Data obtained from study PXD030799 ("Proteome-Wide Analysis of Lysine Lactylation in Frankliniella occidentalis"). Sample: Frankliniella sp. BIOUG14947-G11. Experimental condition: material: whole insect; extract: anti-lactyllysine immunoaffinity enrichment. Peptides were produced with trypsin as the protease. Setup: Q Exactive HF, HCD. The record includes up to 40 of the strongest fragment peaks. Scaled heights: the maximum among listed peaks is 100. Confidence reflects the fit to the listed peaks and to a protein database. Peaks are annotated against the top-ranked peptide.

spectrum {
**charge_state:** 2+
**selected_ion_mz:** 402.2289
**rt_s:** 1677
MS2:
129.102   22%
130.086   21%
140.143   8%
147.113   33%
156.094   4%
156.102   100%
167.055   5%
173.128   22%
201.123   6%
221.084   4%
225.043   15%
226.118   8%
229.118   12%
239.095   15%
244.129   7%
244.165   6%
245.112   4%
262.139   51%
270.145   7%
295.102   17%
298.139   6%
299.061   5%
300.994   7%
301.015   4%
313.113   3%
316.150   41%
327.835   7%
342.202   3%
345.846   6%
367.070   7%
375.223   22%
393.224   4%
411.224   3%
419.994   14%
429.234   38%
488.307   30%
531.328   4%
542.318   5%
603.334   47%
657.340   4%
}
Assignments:
y1-H2O: 129.102
y1-NH3: 130.086
y1: 147.113
a2: 173.128
b2: 201.123
internal LD: 229.118
y2-H2O: 244.129
y2-NH3: 245.112
y2: 262.139
b3-H2O: 298.139
b3: 316.150
internal LDL: 342.202
y3: 375.223
p-H2O^2+: 393.224
b4-H2O: 411.224
b4: 429.234
y4: 488.307
b5: 542.318
y5: 603.334
b6: 657.340
Plausible peptides:
- SLDLIDK | very likely, 95%
Modifications: none | Molecular formula: C35H62N8O13 | Mass error: -0.5 ppm | Source protein: Uncharacterized protein LOC127750926 (LOC127750926, A0A9C6XT30) | Location: 219-225 | Measured neutral mass: 802.443 Da